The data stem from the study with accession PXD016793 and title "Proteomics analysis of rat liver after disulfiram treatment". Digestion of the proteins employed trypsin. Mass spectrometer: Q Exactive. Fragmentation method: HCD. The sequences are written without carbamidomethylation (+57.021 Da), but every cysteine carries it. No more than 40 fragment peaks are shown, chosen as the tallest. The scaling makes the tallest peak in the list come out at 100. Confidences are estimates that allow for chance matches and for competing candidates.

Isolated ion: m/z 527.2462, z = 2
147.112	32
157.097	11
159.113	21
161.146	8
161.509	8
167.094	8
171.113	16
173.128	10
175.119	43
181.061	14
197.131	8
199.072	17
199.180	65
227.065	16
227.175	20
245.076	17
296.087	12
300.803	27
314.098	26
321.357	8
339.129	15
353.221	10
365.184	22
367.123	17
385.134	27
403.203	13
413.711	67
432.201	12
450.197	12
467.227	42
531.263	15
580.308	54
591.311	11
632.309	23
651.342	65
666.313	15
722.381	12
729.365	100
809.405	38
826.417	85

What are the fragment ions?
y(1)+ +R: 175.119
y(3)+ +YE: 467.227
y(4)+ +L: 580.308
y(5)+ +A: 651.342
y(6)+ +A: 722.381
y(7)+ +S: 809.405
b(2)+ +ED: 245.076
y(3)-NH3+: 450.197
b(2)-H2O+: 227.065
b(3)-H2O+: 314.098
b(4)-H2O+: 385.134

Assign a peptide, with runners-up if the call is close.
EDSAALYER
Assignment confidence: confident, 99%

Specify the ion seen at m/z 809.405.
You are looking at y(7)+ at m/z 809.405, which corresponds to the last 7 residues (SAALYER), charge 1+.